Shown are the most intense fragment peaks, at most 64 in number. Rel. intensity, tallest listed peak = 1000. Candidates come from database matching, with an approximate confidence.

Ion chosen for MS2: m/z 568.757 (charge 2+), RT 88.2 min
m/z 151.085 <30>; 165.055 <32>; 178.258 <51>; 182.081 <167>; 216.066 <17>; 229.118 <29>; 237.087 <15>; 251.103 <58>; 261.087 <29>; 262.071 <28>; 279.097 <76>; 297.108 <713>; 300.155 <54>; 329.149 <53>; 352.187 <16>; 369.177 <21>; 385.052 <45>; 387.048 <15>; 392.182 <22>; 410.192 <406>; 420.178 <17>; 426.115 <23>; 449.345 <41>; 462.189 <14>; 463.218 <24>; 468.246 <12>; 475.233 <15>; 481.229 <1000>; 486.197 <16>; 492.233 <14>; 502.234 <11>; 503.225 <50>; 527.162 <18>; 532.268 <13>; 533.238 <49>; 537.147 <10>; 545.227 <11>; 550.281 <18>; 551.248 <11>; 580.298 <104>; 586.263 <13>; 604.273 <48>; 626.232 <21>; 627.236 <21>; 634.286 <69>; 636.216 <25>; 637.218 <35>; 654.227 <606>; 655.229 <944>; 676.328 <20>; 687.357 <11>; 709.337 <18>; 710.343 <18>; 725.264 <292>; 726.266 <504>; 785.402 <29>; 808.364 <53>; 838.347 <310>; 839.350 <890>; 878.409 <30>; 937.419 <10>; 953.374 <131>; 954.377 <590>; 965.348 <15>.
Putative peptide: GSNPFTGFFY (confidence 90%)
PTMs: none | Backbone bonds with an ion: 5 of 9 | Observed mass: 1135.499 Da
Fragment annotation: 182.081 -> y(1)+, 329.149 -> y(2)+, 475.233 -> a(5)+, 486.197 -> b(5)-NH3+, 503.225 -> b(5)+, 533.238 -> y(4)+, 586.263 -> b(6)-H2O+, 604.273 -> b(6)+, 634.286 -> y(5)+, 808.364 -> b(8)+, 878.409 -> y(7)+, 937.419 -> b(9)-H2O+

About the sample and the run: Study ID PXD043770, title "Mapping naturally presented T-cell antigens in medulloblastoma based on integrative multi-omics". Origin (species): Homo sapiens. Sample details: material: brain tumor tissue; clinical group: medulloblastoma; extract: HLA class I immunoprecipitation (W6/32). The peptides under study were measured in the absence of a protease digestion step. Instrument: Orbitrap Fusion Lumos (fragmentation by CID).